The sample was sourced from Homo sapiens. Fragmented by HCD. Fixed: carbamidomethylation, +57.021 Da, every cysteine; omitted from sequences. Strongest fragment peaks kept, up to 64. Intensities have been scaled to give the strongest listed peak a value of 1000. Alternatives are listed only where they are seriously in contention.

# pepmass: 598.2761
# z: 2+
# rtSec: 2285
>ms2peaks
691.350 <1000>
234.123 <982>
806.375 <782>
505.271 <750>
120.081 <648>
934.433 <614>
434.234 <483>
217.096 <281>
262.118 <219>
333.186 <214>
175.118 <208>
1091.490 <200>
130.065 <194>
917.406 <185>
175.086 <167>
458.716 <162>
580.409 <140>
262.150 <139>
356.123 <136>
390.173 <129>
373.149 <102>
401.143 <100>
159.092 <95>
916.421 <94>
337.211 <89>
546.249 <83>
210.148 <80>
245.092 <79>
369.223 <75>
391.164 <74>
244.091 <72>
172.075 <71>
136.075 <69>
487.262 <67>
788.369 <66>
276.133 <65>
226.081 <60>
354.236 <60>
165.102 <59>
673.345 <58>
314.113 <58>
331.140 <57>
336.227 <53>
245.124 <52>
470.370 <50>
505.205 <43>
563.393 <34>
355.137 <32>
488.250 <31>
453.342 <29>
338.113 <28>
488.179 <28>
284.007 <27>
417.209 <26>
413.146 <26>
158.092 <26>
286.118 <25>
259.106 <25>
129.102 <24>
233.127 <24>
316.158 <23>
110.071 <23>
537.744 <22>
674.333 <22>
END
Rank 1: NFQDWATASR
Match confidence: confident
PTMs: none
Formula: C52H74N16O17
Calculated monoisotopic mass: 1194.5418 Da
Precursor mass error: -3.5 ppm
Source protein: Corticosteroid-binding globulin (SERPINA6, P08185)
Taxon: Homo sapiens
Precursor neutral mass: 1194.538 Da
Residues whose order the peaks leave open: N1-F2
Peak assignments: y6 = 691.350, a2 = 234.123, y7 = 806.375, y5 = 505.271, F immonium = 120.081, y8 = 934.433, y4 = 434.234, b2 = 262.118, y3 = 333.186, y1 = 175.118, y8-NH3 = 917.406, y8-H2O++ = 458.716, y2 = 262.150, b3 = 390.173, b3-NH3 = 373.149, W immonium = 159.092, y8-H2O = 916.421, b2-NH3 = 245.092, QD internal = 244.091, y5-H2O = 487.262, y7-H2O = 788.369, FQ internal = 276.133, y6-H2O = 673.345, y2-NH3 = 245.124, b4 = 505.205, y5-NH3 = 488.250, b4-NH3 = 488.179, y4-NH3 = 417.209, y1-NH3 = 158.092, y3-NH3 = 316.158